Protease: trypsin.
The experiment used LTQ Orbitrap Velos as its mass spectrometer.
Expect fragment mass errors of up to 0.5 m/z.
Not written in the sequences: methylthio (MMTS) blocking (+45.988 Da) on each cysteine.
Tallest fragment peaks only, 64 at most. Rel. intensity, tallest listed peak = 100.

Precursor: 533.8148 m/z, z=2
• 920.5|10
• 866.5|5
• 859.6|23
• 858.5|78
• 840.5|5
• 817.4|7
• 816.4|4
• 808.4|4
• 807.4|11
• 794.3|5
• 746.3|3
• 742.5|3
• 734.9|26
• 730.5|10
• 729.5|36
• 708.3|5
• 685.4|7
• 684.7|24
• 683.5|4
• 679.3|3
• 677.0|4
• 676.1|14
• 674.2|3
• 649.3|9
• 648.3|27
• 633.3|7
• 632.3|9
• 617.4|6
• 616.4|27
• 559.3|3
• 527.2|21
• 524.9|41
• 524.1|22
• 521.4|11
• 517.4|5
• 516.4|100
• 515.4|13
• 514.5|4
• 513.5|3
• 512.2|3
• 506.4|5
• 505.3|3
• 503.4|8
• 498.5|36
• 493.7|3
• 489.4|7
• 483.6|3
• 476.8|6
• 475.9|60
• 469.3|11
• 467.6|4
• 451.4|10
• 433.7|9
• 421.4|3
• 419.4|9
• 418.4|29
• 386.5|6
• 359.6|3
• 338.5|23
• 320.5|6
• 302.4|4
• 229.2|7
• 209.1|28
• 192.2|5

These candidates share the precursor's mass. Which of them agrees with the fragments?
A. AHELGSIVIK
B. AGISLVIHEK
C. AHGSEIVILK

A, namely AHELGSIVIK. Totals of matched b and y ions: 12 for A, 3 for B and 5 for C.

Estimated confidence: 0.99
Ions assigned: {"b2": 209.1, "b4": 451.4, "y9²⁺": 498.5, "p-H2O²⁺": 524.9, "y5": 559.3, "y6": 616.4, "y6 M+1": 617.4, "b7": 708.3, "y7": 729.5, "y7 M+1": 730.5, "b8": 807.4, "b8 M+1": 808.4, "y8-H2O": 840.5, "y8": 858.5, "y8 M+1": 859.6, "b9": 920.5}